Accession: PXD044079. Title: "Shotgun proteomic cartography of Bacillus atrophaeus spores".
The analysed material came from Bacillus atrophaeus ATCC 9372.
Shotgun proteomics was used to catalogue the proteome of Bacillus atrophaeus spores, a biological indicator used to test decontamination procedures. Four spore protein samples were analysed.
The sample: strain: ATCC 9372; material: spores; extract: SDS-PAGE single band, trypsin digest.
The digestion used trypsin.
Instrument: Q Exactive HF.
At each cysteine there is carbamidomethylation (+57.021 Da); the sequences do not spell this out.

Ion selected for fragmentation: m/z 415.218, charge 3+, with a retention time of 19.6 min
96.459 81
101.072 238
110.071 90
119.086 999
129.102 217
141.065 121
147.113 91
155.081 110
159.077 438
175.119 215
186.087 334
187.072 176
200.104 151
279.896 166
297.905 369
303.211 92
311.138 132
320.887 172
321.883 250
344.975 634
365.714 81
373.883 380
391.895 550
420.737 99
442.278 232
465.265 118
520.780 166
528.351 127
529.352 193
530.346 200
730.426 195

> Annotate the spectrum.
Imm-Q 101.072, a2 159.077, y1 175.119, b2 187.072, y2 303.211, y6++ 365.714, y7-H2O++ 420.737, y8++ 465.265, y9-NH3++ 520.780, y4 530.346, y6 730.426

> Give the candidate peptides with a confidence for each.
  DAQAQAEQVKR [near certain, 99%]

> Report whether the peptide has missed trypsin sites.
The peptide has 1, after K10.

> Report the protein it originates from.
YtxH domain-containing protein (BATR1942_12695, A0ABM5M045), residues 145 to 155.

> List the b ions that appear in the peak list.
b2.